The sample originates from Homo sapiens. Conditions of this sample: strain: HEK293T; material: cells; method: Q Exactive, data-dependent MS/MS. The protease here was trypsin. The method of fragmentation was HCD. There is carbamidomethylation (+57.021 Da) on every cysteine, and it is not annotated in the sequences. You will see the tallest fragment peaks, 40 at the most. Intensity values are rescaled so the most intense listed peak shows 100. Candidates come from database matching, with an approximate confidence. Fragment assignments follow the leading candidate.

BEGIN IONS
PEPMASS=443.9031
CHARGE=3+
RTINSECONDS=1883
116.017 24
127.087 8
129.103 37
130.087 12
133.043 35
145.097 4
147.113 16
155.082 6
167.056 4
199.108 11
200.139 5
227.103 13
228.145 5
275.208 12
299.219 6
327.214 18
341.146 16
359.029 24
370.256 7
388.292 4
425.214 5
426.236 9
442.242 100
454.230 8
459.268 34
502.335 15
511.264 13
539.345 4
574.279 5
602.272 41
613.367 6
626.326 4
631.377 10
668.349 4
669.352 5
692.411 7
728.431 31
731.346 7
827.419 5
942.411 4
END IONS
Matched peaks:
m/z 147.11: y(1)
m/z 275.21: y(2)
m/z 388.29: y(3)
m/z 502.34: y(4)
m/z 631.38: y(5)
m/z 728.43: y(6)
m/z 228.15: b(2)
m/z 327.21: b(3)
m/z 442.24: b(4)
m/z 602.27: b(5)
m/z 942.41: b(8)
m/z 129.10: y(1)-H2O
m/z 130.09: y(1)-NH3
m/z 613.37: y(5)-H2O
m/z 425.21: b(4)-NH3
m/z 299.22: a(3)
m/z 574.28: a(5)
m/z 199.11: PE-CO internal
m/z 227.10: PE internal
m/z 341.15: PEN internal
m/z 454.23: PENI internal
m/z 133.04: immonium C(cam)
Possible identities:
1. RAVDCPENIKK: 0.99
Calculated monoisotopic mass: 1328.6871 Da; Mass error: +0.3 ppm; Matched intensity: 70%; Protein match: Serine/threonine-protein kinase Chk1 (CHEK1, O14757); Protein's organism: Homo sapiens; Neutral mass: 1328.687 Da